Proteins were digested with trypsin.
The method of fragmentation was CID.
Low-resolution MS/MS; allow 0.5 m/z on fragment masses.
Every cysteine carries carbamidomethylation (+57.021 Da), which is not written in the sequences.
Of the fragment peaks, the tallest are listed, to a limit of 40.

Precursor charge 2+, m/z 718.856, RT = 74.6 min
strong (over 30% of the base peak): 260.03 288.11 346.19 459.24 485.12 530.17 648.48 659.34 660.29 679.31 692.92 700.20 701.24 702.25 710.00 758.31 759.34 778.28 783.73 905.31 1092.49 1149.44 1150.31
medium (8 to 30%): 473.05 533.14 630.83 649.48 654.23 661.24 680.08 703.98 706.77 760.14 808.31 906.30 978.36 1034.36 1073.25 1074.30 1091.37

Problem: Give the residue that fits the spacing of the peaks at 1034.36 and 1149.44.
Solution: Between the peaks lies a gap of 115.08, matching aspartate (D), for which the residue mass is 115.03.

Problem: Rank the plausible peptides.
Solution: TWDEFVEALAQK (99%)

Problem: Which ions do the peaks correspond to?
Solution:
346.19  y3 +AQK
459.24  y4 +L
530.17  y5 +A
659.34  y6 +E
758.31  y7 +V
905.31  y8 +F
1034.36  y9 +E
1149.44  y10 +D
288.11  b2 +TW
679.31  b5 +DEF
778.28  b6 +V
978.36  b8 +EA
1091.37  b9 +L
1073.25  b9-H2O
260.03  a2
710.00  prec-H2O²⁺
660.29  y6 M+1
759.34  y7 M+1
906.30  y8 M+1